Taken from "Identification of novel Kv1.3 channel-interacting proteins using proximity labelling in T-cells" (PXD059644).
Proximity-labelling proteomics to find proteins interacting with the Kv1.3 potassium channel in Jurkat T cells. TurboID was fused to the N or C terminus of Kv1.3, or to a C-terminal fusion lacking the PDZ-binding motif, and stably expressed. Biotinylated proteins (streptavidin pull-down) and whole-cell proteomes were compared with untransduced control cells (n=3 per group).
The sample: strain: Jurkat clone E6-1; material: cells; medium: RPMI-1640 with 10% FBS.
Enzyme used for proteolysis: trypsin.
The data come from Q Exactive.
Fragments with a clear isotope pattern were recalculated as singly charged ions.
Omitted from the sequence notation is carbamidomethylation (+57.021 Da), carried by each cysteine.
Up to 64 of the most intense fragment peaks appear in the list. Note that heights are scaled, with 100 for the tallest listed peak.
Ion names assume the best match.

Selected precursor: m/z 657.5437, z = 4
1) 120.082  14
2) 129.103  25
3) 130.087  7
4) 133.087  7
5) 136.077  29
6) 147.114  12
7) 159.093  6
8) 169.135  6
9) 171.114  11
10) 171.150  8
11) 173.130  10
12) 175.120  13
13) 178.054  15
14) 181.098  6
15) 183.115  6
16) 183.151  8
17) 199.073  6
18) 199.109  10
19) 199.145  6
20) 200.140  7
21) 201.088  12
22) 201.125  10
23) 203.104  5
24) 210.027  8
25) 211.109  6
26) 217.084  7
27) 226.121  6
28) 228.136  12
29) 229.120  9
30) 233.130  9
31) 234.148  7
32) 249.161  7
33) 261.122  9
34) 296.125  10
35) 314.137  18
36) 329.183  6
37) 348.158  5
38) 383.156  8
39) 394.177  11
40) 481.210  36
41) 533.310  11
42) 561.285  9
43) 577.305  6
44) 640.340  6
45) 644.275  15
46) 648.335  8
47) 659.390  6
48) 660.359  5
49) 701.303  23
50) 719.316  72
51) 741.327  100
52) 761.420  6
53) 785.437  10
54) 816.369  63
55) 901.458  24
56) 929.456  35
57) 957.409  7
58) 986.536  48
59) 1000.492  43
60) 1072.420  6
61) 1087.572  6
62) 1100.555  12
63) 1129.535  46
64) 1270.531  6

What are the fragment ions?
  129.103 y1-H2O
  130.087 y1-NH3
  136.077 immonium Y
  147.114 y1
  171.114 int(PT-CO)
  181.098 int(PT-H2O)
  199.073 int(TD-H2O)
  199.109 int(PT)
  201.088 int(AE)
  201.125 int(LD-CO)
  217.084 int(TD)
  229.120 int(LD)
  234.148 y2
  296.125 int(PTD-H2O)
  314.137 int(PTD)
  348.158 int(PYS)
  394.177 y3
  481.210 y4
  644.275 y5
  701.303 b6-H2O
  719.316 b6
  741.327 y6
  816.369 b7
  901.458 a8
  929.456 b8
  957.409 y8
  1000.492 b9
  1129.535 b10
  1270.531 y11

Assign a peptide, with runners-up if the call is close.
HTHLDDPIAEVEPTDSEPYSCSK, probability 99%

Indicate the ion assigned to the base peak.
m/z 741.327 represents y6, namely the last 6 residues (PYSCSK), charge 1+.